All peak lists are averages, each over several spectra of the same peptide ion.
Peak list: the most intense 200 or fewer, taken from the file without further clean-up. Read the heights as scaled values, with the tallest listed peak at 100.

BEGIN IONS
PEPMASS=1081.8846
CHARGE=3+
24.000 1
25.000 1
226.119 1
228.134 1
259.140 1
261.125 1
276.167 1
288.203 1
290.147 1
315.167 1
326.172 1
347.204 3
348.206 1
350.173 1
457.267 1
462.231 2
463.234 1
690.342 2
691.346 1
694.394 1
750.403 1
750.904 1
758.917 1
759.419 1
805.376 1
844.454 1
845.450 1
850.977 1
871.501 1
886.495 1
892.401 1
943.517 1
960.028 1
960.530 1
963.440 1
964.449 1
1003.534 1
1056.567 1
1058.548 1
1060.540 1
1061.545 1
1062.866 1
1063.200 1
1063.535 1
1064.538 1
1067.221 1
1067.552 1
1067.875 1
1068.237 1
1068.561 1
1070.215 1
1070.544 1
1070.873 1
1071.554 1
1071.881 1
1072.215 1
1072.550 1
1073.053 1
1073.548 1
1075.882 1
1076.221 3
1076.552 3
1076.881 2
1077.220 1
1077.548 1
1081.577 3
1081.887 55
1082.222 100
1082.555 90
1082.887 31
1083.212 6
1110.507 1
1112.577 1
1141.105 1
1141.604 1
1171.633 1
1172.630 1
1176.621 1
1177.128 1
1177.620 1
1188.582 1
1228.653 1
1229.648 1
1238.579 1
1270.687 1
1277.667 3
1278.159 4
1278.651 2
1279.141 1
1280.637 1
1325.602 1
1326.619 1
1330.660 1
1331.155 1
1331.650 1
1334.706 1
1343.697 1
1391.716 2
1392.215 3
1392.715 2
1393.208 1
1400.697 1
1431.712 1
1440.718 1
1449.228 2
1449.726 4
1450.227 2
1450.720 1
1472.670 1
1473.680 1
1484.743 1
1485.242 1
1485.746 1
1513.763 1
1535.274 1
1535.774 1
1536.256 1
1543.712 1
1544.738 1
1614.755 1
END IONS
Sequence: LSGGIRTALAQYRELAAFSQFASDLDDATR
Reliability: very strong, 99%
Molecular formula: C141H223N41O47; Intensity explained: 92%; Bonds covered: 18 of 29; Residues the ladder does not order: L1-G4, I5-R6, T7-R13, L25-D26
Fragment matches:
- int GGI, 228.134
- y2-NH3, 259.140
- y2, 276.167
- int AAF, 290.147
- b4, 315.167
- y3, 347.204
- y3 M+1, 348.206
- y4, 462.231
- y4 M+1, 463.234
- y6, 690.342
- y6 M+1, 691.346
- b13^2+, 694.394
- b14-NH3^2+, 750.403
- b14-NH3^2+ M+1, 750.904
- b14^2+, 758.917
- b14^2+ M+1, 759.419
- y7, 805.376
- b16^2+, 850.977
- b17^2+, 886.495
- y8, 892.401
- b18^2+, 960.028
- b18^2+ M+1, 960.530
- y9, 963.440
- y9 M+1, 964.449
- p-H2O^3+, 1075.882
- p-H2O^3+ M+1, 1076.221
- p-H2O^3+ M+2, 1076.552
- p-H2O^3+ M+3, 1076.881
- p^3+, 1081.887
- p^3+ M+1, 1082.222
- p^3+ M+2, 1082.555
- p^3+ M+3, 1082.887
- y10, 1110.507
- b21^2+, 1141.105
- b21^2+ M+1, 1141.604
- b22^2+, 1176.621
- b22^2+ M+1, 1177.128
- b22^2+ M+2, 1177.620
- y11, 1238.579
- b24^2+, 1277.667
- b24^2+ M+1, 1278.159
- b24^2+ M+2, 1278.651
- b24^2+ M+3, 1279.141
- y12, 1325.602
- y12 M+1, 1326.619
- y24^2+, 1330.660
- y24^2+ M+1, 1331.155
- y24^2+ M+2, 1331.650
- b26^2+, 1391.716
- b26^2+ M+1, 1392.215
- b26^2+ M+2, 1392.715
- b26^2+ M+3, 1393.208
- b27-NH3^2+, 1440.718
- b27^2+, 1449.228
- b27^2+ M+1, 1449.726
- b27^2+ M+2, 1450.227
- b27^2+ M+3, 1450.720
- y13, 1472.670
- y13 M+1, 1473.680
- b28^2+, 1484.743
- b28^2+ M+1, 1485.242
- b28^2+ M+2, 1485.746
- y28-NH3^2+, 1513.763
- b29^2+, 1535.274
- b29^2+ M+1, 1535.774
- b29^2+ M+2, 1536.256
- y14, 1543.712
- y14 M+1, 1544.738
- y15, 1614.755

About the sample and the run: Organism of origin: Escherichia coli. Fragmentation was carried out by HCD.